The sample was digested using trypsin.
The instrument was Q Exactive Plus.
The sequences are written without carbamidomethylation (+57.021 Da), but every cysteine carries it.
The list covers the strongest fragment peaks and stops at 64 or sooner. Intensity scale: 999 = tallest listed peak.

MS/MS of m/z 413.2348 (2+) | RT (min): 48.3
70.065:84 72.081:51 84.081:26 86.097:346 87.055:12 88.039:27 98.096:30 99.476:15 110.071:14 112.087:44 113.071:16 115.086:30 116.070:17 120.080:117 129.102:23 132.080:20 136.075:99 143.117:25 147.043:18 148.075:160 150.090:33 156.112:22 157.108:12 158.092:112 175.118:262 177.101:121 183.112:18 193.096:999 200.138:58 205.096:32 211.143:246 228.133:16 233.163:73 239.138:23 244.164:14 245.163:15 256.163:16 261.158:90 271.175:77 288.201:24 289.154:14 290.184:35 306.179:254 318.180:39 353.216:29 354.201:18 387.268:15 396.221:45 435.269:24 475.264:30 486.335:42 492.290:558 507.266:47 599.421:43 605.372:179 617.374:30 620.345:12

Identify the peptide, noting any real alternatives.
SFVGFLR, 0.95

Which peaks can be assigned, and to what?
immonium V (72.08), immonium L/I (86.10), immonium R-NH3 (112.09), immonium F (120.08), y1-H2O (157.11), y1-NH3 (158.09), y1 (175.12), y2-NH3 (271.18), y2 (288.20), a3 (306.18), internal-GFL (318.18), y3 (435.27), y4-NH3 (475.26), y4 (492.29)

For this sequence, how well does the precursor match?
Calculated m/z 413.2345 implies an error of +0.7 ppm.

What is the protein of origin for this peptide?
Uncharacterized protein (PHATRDRAFT_48881, B7G8Q0), residues 19 to 25.